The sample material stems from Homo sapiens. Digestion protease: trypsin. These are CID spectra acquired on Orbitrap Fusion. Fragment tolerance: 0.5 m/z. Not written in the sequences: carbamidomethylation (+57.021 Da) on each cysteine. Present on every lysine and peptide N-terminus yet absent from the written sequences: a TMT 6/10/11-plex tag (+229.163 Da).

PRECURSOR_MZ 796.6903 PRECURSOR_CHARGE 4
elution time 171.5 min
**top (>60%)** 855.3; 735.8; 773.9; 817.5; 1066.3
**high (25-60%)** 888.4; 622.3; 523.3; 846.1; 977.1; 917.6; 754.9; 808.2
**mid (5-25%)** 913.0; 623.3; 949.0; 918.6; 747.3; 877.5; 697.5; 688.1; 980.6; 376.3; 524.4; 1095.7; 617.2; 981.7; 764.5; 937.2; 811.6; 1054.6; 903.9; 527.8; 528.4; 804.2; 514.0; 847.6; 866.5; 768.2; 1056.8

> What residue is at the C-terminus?
Residue: lysine (K).

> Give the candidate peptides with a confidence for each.
FWVLAAHPNLNLFAAGHDGGMIVFK [99%]

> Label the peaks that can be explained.
376.3: y1+, 523.3: y2+, 622.3: y3+, 866.5: y5+, 980.6: y7+, 1095.7: y8+, 917.6: b6+, 1054.6: b7+, 527.8: b7++, 735.8: b18+++, 1056.8: y18-H2O++, 524.4: y2+ isotope, 623.3: y3+ isotope, 918.6: b6+ isotope, 981.7: y7+ isotope

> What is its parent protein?
Coatomer subunit alpha (COPA, P53621), residues 294 to 318.

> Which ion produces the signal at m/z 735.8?
m/z: 735.8 | Ion: b18+++ | Description: the first 18 residues (FWVLAAHPNLNLFAAGHD), charge 3+

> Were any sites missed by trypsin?
None present.

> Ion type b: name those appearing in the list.
b6, b7 and b18.